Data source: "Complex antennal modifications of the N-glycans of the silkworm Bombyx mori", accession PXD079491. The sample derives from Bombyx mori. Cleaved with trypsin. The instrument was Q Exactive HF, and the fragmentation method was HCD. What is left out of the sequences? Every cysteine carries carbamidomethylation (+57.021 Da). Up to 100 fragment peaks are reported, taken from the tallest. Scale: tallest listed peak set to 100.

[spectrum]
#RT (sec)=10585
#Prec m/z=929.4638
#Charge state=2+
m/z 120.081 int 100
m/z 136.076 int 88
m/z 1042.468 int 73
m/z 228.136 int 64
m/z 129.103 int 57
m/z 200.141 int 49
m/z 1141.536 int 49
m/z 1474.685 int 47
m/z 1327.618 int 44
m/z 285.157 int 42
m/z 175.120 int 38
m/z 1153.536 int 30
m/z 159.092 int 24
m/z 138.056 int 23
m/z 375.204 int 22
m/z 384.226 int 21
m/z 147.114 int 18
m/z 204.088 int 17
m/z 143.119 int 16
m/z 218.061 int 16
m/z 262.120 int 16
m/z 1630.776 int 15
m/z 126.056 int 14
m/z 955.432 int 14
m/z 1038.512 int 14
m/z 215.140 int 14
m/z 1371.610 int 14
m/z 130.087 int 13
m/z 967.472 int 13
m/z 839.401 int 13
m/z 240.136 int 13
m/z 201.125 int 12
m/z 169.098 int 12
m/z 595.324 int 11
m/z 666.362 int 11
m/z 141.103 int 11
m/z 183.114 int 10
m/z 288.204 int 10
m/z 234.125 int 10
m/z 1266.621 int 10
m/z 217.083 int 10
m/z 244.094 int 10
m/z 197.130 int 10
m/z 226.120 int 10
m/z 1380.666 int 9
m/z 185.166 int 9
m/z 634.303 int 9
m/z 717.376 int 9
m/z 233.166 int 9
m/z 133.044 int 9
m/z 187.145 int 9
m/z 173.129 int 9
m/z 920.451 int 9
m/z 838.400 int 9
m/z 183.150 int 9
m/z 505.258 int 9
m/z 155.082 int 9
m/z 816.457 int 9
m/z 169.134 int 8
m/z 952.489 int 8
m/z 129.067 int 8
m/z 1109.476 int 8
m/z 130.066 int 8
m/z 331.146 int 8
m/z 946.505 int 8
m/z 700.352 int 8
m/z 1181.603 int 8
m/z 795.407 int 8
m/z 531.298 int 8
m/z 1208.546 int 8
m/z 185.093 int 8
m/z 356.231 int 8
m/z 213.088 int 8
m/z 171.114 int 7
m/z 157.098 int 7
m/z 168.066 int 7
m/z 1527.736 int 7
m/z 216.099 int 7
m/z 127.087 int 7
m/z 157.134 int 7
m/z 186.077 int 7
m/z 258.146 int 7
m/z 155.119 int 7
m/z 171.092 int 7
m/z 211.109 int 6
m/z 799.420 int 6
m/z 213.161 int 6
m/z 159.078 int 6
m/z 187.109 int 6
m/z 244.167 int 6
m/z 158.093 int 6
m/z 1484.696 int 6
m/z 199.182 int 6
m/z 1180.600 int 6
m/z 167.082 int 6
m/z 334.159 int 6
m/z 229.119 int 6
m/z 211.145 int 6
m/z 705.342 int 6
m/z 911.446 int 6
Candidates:
  NIGVFWVSCEAGSYIR: near certain
Molecular formula: C84H124N22O24S
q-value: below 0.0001
Species: Bombyx mori
Precursor neutral mass: 1856.913 Da
Identified fragments: 120.081 = Imm-F, 129.067 = internal AG, 129.103 = internal GV-CO, 133.044 = Imm-C(cam), 136.076 = Imm-Y, 143.119 = internal IG-CO, 157.098 = internal GV, 158.093 = y1-NH3, 159.092 = Imm-W, 169.098 = internal VS-H2O, 171.114 = internal IG, 175.120 = y1, 187.109 = internal VS, 200.141 = a2, 211.109 = b2-NH3, 216.099 = internal AGS, 228.136 = b2, 285.157 = b3, 288.204 = y2, 334.159 = internal FW, 356.231 = a4, 384.226 = b4, 531.298 = b5, 595.324 = y5, 666.362 = y6, 700.352 = b6-NH3, 717.376 = b6, 795.407 = y7, 799.420 = b7-NH3, 920.451 = precursor-H2O(2+), 955.432 = y8, 1042.468 = y9, 1141.536 = y10, 1327.618 = y11, 1474.685 = y12, 1630.776 = y14
Likely interfering peptide: NFLIYVQDFQEEDAK (2+), giving 147.114 = y1, 262.120 = b2, 375.204 = b3, 1109.476 = y9, 1208.546 = y10, 1371.610 = y11, 1484.696 = y12